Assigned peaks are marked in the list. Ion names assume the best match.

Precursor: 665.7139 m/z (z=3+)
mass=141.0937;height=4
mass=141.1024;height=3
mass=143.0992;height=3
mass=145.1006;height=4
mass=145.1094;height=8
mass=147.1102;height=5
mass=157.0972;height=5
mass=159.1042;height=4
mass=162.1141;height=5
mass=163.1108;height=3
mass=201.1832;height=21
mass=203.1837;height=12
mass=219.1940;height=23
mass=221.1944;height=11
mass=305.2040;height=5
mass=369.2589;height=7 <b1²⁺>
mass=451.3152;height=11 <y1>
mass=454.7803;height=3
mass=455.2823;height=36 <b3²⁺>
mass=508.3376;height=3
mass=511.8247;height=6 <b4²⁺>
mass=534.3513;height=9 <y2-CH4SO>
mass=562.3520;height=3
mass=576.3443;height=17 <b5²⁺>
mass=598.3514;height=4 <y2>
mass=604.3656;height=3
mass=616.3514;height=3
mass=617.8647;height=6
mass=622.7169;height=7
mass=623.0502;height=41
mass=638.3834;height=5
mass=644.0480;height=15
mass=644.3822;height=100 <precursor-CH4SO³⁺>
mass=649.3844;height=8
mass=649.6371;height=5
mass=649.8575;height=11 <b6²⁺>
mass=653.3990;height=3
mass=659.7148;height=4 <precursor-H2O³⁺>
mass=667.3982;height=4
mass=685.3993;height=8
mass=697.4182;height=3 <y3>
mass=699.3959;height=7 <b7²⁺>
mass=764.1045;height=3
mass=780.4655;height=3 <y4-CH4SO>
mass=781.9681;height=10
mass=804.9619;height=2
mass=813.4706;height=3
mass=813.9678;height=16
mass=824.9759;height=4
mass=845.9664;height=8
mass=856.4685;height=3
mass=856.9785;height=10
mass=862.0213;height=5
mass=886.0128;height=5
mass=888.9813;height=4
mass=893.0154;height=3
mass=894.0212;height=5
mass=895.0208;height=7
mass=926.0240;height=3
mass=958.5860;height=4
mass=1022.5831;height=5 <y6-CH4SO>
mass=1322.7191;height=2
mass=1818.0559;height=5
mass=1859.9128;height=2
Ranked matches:
- (itraq8)-K(itraq8)GDIEM(ox)VM(ox)K(itraq8): secure
Elemental formula: C65[13C]21H151N20[15N]3O25S2
Calculated mass: 1994.1308 Da
Error: -5.5 ppm
Matched intensity: 40%
Residues whose order the peaks leave open: G2-D3

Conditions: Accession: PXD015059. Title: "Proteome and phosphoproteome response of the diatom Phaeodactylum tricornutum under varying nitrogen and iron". The sample derives from Phaeodactylum tricornutum. MS used: LTQ Orbitrap Velos.